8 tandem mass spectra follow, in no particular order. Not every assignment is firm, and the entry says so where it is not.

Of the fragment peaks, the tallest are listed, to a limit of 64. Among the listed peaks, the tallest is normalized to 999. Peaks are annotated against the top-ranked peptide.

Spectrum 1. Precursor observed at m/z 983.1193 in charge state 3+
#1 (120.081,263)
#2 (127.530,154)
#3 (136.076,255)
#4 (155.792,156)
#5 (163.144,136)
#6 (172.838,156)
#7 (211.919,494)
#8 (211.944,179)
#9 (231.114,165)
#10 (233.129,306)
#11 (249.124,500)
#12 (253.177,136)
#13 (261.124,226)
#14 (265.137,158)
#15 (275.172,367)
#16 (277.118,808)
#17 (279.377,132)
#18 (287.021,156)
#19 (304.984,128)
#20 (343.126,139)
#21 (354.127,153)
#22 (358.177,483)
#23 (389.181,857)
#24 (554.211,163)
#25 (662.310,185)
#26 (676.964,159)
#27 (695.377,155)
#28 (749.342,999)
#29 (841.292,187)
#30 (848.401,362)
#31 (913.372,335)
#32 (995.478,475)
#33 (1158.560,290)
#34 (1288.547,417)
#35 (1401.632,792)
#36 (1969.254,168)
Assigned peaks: y(3) +AGK 275.172, y(8) 662.310, y(9) +S 749.342, y(10) +V 848.401, y(11) +F 995.478, b(2) +EF 277.118, b(11) 1288.547, b(12) +I 1401.632, b(3)-18 358.177, a(2) 249.124, int PY-28 233.129, int PY 261.124, int PYQ 389.181, imm(F) 120.081, imm(Y) 136.076
Call: EFVLDMAETHDIPYQYFVSGGGTDAGK, 90%
Modified residues: none | Protein match: Putative aminopeptidase YtoP (ytoP, O34924) | Measured neutral mass: 2946.336 Da | Residues the ladder does not order: E1-F2, V3-D11, P13-Y16, G20-D24, A25-K27

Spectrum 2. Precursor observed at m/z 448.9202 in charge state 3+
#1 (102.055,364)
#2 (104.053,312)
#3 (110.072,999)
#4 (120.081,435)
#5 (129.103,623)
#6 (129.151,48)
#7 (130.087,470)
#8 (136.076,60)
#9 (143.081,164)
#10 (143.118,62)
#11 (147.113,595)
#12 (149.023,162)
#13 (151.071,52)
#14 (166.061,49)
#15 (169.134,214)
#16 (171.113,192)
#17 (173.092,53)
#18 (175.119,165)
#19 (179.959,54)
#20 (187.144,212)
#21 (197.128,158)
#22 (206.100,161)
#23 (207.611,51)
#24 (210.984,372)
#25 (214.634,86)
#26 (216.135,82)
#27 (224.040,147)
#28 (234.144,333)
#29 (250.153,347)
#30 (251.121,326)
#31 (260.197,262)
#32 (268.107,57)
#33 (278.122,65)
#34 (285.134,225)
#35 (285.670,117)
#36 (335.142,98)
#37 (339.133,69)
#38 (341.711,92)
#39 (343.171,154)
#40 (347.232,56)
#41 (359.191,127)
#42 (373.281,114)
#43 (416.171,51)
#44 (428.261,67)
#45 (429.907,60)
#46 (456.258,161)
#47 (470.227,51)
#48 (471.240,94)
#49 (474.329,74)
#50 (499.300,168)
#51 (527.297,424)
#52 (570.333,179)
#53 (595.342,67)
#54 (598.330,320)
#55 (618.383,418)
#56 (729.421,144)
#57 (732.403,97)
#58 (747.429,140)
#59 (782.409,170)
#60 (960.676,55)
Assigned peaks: y(1) +K 147.113, y(2) +I 260.197, y(3) +L 373.281, y(3)^2+ 187.144, y(4) +T 474.329, y(6) +GS 618.383, y(7) +E 747.429, b(3) +ADR 343.171, b(4) +I 456.258, b(5) +A 527.297, b(6) +A 598.330, y(1)-18 129.103, y(1)-17 130.087, y(7)-18 729.421, a(4) 428.261, a(5) 499.300, a(6) 570.333, int GSTL 359.191, imm(E) 102.055
Call: ADRIAAEGSTLIK, 99%
Modified residues: none | Protein match: Elongation factor Ts (tsf, P80700) | Measured neutral mass: 1343.739 Da | Residues the ladder does not order: A1-R3, G8-S9

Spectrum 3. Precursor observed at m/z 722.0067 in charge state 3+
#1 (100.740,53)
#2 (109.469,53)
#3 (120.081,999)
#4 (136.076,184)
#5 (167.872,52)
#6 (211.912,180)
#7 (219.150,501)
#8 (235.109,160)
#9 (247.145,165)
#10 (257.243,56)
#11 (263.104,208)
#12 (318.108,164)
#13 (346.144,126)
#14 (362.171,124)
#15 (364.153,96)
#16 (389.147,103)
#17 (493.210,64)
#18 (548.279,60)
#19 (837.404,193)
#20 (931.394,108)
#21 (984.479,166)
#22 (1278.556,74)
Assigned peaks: y(8) 931.394, y(11) +TFV 1278.556, b(2) +VF 247.145, b(3) +D 362.171, a(2) 219.150, int FD-28 235.109, int FD 263.104, int DFT 364.153, imm(F) 120.081, imm(Y) 136.076
Call: VFDFTIYTFVDHAEM(ox)NAK, 60%; else something unlisted, 40%
Measured neutral mass: 2162.998 Da

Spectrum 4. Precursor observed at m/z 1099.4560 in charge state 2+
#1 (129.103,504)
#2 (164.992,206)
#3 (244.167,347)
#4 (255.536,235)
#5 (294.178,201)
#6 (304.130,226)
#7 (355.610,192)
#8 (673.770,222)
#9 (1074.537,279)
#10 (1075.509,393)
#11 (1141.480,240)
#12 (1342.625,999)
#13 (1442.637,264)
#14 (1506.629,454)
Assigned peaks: y(13) 1506.629, b(3) +GVM(ox) 304.130, y(10)-64 1141.480, a(2) 129.103
Call: GVM(ox)TSEAPGFEGM(ox)FYDDANK, 60%; else something unlisted, 40%
Measured neutral mass: 2196.897 Da

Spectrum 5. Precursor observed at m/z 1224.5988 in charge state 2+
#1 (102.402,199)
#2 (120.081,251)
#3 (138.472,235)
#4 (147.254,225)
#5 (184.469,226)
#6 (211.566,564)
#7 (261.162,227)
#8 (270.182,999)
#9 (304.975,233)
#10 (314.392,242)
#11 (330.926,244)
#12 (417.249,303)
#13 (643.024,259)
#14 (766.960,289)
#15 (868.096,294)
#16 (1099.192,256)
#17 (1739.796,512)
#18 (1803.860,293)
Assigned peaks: y(16) 1803.860, b(3) +GVI 270.182, b(4) +F 417.249, imm(F) 120.081
Call: GVIFVEPGTEVYEGM(ox)IVGEHNR, 60%; else something unlisted, 40%
Measured neutral mass: 2447.183 Da

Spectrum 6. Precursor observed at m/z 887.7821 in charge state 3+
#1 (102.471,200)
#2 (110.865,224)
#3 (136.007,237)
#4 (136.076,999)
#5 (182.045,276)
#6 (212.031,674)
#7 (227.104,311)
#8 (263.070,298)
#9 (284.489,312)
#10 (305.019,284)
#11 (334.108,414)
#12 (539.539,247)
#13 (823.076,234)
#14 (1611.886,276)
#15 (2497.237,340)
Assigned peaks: b(2) +DM(ox) 263.070, b(3) +A 334.108, b(23)-18 2497.237, imm(Y) 136.076
Call: DM(ox)AVLADHLITDYPEILETSSIAK, 60%; else something unlisted, 40%
Measured neutral mass: 2660.324 Da

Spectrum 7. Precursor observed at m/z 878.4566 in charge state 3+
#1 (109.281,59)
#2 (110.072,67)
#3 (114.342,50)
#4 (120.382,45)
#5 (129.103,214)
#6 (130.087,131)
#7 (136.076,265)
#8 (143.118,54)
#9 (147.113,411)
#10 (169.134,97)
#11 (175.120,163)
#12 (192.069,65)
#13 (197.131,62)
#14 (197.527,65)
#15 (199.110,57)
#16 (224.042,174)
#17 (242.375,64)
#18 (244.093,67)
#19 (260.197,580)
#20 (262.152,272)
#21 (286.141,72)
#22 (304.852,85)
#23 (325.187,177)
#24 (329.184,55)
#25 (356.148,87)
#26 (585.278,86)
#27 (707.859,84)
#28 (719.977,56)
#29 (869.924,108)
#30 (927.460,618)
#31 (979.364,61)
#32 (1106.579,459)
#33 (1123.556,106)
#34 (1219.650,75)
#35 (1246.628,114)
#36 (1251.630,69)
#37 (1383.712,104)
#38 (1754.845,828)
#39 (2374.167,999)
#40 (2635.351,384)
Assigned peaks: y(1) +K 147.113, y(2) +I 260.197, y(9) 1106.579, y(10) +I 1219.650, b(8) 927.460, b(10) +PV 1123.556, b(11) +Q 1251.630, b(12)^2+ +Y 707.859, b(20) 2374.167, y(1)-18 129.103, y(1)-17 130.087, int EN 244.093, int PVQ 325.187, imm(Y) 136.076
Call: LRLDENGEPVQYISEYRPVDIK, 90%
Modified residues: none | Protein match: Surfactin synthase subunit 1 (srfAA, P27206) | Measured neutral mass: 2632.348 Da | Residues the ladder does not order: L1-E8, P9-V10, S14-D20

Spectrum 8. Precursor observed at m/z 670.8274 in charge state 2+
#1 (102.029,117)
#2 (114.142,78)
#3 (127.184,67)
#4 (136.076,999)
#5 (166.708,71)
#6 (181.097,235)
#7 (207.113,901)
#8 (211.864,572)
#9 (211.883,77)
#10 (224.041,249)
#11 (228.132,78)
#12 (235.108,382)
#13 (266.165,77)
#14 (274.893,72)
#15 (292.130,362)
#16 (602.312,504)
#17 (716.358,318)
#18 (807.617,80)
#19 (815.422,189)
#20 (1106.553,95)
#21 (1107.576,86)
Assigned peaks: y(5) 602.312, y(6) +N 716.358, y(7) +V 815.422, y(9) +YQ 1106.553, b(2) +SF 235.108, a(2) 207.113, int QV 228.132, int YQ 292.130, imm(Y) 136.076
Call: SFYQVNPEQTK, 90%
Modified residues: none | Protein match: 23S rRNA (uracil-C(5))-methyltransferase RlmCD (rlmCD, O31503) | Measured neutral mass: 1339.640 Da | Residues the ladder does not order: S1-F2, Y3-Q4, P7-K11

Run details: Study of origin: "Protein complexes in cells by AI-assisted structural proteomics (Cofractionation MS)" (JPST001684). Sampled organism(s): Bacillus subtilis subsp. subtilis str. 168. The proteins were cleaved with trypsin. Instrument for these spectra: Q Exactive.